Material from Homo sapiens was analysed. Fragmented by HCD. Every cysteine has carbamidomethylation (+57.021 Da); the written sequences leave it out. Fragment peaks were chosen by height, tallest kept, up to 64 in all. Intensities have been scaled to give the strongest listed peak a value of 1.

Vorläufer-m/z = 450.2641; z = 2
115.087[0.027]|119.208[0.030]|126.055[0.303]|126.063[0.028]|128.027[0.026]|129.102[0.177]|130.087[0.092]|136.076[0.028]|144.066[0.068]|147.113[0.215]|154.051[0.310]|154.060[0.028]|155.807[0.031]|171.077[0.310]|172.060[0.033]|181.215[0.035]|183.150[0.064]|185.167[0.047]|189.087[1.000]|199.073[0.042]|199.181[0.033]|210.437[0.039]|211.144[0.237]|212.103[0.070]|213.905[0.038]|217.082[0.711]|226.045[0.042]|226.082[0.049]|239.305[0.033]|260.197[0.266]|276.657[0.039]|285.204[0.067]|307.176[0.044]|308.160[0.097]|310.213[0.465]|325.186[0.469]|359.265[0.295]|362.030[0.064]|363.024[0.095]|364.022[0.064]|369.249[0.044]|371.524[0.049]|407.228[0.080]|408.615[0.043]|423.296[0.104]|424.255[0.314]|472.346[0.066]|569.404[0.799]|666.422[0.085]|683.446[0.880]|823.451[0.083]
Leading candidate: SENPLVIK
How sure: very strong
PTMs: none | Calculated monoisotopic mass: 898.5124 Da | Share of listed intensity explained: 74% | Taxon: Homo sapiens | Observed mass: 898.514 Da
Interpreted peaks:
* 189.087 = a2
* 683.446 = y6
* 569.404 = y5
* 217.082 = b2
* 325.186 = NPL internal
* 310.213 = PLV internal
* 424.255 = NPLV internal
* 359.265 = y3
* 260.197 = y2
* 211.144 = PL internal
* 147.113 = y1
* 129.102 = y1-H2O
* 423.296 = PLVI internal
* 130.087 = y1-NH3
* 666.422 = y6-NH3
* 212.103 = NP internal
* 285.204 = y5++
* 472.346 = y4
* 183.150 = PL-CO internal
* 199.073 = b2-H2O